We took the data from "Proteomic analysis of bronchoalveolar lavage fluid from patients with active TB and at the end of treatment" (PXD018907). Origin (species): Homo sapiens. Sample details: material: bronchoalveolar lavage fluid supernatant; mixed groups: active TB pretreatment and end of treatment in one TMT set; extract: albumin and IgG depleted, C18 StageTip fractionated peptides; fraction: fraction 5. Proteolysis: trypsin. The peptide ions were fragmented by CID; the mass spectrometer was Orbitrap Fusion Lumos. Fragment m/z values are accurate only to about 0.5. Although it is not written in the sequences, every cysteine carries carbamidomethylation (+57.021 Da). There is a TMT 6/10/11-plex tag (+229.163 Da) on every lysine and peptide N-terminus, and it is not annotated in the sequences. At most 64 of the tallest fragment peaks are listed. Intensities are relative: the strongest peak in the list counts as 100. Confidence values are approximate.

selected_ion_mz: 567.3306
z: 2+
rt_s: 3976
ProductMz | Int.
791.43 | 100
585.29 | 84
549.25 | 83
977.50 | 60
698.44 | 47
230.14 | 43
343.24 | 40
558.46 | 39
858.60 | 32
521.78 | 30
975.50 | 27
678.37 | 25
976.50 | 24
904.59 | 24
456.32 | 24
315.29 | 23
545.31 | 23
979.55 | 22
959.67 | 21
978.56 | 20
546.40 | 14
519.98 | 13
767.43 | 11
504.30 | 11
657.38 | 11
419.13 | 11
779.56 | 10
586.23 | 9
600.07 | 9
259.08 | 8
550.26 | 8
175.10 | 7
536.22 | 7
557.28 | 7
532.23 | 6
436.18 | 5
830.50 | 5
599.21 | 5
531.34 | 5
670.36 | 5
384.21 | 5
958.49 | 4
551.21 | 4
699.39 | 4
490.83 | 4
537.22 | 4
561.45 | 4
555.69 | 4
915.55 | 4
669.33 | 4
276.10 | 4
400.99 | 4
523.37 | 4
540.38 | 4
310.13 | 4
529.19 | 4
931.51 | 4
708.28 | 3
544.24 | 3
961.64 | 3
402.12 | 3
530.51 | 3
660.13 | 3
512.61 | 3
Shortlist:
  ILEICTR | high, 99%
Modifications: only the fixed ones; Precursor mass error: -0.9 ppm; Matched intensity: 57%; Cleavages seen: 6 of 6; Protein match: Complement C3 (C3, P01024); Protein positions: 1385-1391; Protein's organism: Homo sapiens; Precursor neutral mass: 1132.647 Da
Ions assigned:
- y1, 175.10
- y2-NH3, 259.08
- y2, 276.10
- a1, 315.29
- b1, 343.24
- y3-NH3, 419.13
- y3, 436.18
- b2, 456.32
- y4-H2O, 531.34
- y4-NH3, 532.23
- y4, 549.25
- y4 isotope, 550.26
- a3, 557.28
- p-H2O++, 558.46
- b3, 585.29
- b3 isotope, 586.23
- y5, 678.37
- b4, 698.44
- b4 isotope, 699.39
- y6, 791.43
- a5, 830.50
- b5, 858.60
- a6, 931.51
- b6, 959.67